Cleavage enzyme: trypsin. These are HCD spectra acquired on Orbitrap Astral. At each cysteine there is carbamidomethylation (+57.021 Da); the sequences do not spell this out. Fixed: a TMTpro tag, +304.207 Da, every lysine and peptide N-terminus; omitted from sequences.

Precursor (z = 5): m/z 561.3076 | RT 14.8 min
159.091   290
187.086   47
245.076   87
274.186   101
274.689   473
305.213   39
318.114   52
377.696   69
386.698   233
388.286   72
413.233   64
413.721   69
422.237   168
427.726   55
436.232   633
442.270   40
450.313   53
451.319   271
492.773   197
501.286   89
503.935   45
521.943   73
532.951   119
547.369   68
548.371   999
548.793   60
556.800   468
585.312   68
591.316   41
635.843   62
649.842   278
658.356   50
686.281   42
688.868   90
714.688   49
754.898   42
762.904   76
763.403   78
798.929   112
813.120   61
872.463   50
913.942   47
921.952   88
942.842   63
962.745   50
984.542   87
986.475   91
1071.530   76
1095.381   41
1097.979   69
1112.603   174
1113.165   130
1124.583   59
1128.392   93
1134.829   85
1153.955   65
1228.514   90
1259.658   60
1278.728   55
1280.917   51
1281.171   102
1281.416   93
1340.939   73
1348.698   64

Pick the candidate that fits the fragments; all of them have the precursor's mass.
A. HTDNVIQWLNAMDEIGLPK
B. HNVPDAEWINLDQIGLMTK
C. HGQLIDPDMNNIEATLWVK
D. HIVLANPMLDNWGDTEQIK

The answer is A.

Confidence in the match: very high
Assignments: immonium W (159.091), int. DE (245.076), y(2)^2 (274.689), cleaved tag (305.213), b(4)-H2O^2 (377.696), b(4)^2 (386.698), b(5)^2 (436.232), b(1) (442.270), y(1) (451.319), b(6)^2 (492.773), y(2) (548.371), b(7)^2 (556.800), b(8)^2 (649.842), b(10)-NH3^2 (754.898), b(10)^2 (763.403), b(11)^2 (798.929), b(13)^2 (921.952), b(6) (984.542), b(14)^2 (986.475), b(16)^2 (1071.530), b(7) (1112.603)